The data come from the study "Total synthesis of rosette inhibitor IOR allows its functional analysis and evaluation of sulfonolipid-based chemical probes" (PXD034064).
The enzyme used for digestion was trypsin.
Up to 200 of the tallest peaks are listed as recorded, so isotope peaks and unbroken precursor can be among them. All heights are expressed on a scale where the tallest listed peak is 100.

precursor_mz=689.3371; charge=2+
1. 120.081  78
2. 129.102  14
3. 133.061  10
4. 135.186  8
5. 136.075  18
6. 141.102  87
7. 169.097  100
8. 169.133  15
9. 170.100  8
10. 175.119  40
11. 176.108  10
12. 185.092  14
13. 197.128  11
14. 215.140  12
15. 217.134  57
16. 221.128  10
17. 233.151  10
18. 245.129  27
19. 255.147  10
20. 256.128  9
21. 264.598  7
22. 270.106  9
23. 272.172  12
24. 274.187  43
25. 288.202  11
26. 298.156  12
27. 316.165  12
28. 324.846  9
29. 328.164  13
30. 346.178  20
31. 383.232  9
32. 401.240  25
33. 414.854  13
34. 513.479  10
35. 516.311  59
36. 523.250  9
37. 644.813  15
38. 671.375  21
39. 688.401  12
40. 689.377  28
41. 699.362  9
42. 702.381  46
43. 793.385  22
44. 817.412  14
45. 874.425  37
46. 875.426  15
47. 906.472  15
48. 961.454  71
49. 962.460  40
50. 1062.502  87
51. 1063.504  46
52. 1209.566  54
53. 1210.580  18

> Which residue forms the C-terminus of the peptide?
R = arginine.

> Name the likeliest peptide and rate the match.
APFTSGDADLEVR
How sure: 0.99

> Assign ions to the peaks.
  120.081 imm. F
  141.102 a2+
  169.097 b2+
  170.100 b2+ 13C
  175.119 y1+
  217.134 internal PF-CO
  245.129 internal PF
  274.187 y2+
  298.156 b3-H2O+
  316.165 b3+
  328.164 internal PFT-H2O
  346.178 internal PFT
  516.311 y4+
  523.250 y10-NH3++
  644.813 y12-H2O++
  702.381 y6+
  817.412 y7+
  874.425 y8+
  875.426 y8+ 13C
  961.454 y9+
  962.460 y9+ 13C
  1062.502 y10+
  1063.504 y10+ 13C
  1209.566 y11+
  1210.580 y11+ 13C

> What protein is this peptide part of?
TATA-binding protein interacting (TIP20) domain-containing protein (PTSG_04101, F2U6L2, Salpingoeca rosetta), residues 573 to 585.

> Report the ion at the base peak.
The identity of the m/z 169.097 peak is b2+: the first 2 residues (AP), charge 1+.

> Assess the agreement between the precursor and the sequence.
The m/z should be 689.3359 in theory, so the error is +1.8 ppm.